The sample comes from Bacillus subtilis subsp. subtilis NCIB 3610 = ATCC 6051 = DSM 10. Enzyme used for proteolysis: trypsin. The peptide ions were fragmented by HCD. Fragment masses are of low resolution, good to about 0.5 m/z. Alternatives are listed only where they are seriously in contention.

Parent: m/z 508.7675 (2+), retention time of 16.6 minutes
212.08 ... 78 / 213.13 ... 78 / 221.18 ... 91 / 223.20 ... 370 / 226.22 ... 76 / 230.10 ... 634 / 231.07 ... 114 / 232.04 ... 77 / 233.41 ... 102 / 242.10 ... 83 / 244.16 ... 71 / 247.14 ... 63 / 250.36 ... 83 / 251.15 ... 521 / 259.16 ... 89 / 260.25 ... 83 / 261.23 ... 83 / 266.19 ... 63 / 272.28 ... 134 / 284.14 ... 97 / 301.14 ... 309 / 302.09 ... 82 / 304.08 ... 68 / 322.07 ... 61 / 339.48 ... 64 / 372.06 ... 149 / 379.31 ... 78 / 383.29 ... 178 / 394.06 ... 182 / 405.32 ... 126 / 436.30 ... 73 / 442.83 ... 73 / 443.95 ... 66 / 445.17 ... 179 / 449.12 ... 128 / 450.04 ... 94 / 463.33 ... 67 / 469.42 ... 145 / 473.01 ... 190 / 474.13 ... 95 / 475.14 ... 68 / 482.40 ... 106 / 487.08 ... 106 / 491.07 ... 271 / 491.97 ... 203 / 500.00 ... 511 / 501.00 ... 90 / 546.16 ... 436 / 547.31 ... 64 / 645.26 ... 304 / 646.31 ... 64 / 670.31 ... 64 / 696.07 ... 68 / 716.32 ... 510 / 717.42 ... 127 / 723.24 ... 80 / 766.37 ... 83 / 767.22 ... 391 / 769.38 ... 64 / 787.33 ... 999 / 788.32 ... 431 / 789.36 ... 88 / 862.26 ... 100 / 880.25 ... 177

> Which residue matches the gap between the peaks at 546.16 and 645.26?
Here the gap is 99.10, a match for valine (V) with its residue mass of 99.07.

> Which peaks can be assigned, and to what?
b2-H2O 212.08; b2 230.10; b3-NH3 284.14; b3 301.14; b4 372.06; y3 383.29; precursor-H2O(2+) 500.00; y4 546.16; y4 M+1 547.31; y5 645.26; y5 M+1 646.31; y6 716.32; y6 M+1 717.42; y7-H2O 769.38; y7 787.33; y7 M+1 788.32

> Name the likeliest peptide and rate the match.
TQAAVYAHR, very strong, 99%

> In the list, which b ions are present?
b2, b3 and b4.

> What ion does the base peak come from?
Identity of m/z 787.33: y7 - the last 7 residues (AAVYAHR), charge 1+.

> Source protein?
Transcriptional regulatory protein LiaR (liaR, O32197), residues 198 to 206.